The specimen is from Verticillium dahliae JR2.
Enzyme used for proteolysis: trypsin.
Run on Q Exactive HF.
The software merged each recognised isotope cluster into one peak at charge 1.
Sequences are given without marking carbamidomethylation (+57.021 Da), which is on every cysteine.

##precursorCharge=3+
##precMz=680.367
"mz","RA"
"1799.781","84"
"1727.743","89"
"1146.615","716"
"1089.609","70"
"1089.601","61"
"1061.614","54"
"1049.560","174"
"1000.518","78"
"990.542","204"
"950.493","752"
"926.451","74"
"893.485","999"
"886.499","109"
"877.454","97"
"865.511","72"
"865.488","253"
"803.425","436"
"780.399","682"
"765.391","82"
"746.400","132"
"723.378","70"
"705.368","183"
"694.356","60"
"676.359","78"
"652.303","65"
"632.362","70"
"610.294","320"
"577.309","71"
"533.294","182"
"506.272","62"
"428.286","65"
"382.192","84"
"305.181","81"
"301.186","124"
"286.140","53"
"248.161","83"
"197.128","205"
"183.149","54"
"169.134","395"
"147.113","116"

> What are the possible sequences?
KAGSEHLGLPVFGNVSEAVK
Probability: 99%

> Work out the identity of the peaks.
y1 = 147.113 | internal-PV-CO = 169.134 | internal-PV = 197.128 | b8-NH3 2+ = 382.192 | y5 = 533.294 | b6 = 610.294 | y6 = 632.362 | b7-H2O = 705.368 | b7 = 723.378 | y7 = 746.400 | b8 = 780.399 | y8 = 803.425 | a9 = 865.488 | b9 = 893.485 | y9 = 950.493 | b10 = 990.542 | y10 = 1049.560 | a11 = 1061.614 | b11 = 1089.609 | y11 = 1146.615

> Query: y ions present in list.
y1, y5, y6, y7, y8, y9, y10 and y11.

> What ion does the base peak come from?
m/z 893.485 is identified as b9, representing the first 9 residues (KAGSEHLGL), charge 1+.

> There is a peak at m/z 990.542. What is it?
The signal at m/z 990.542 is annotated b10: the first 10 residues (KAGSEHLGLP), charge 1+.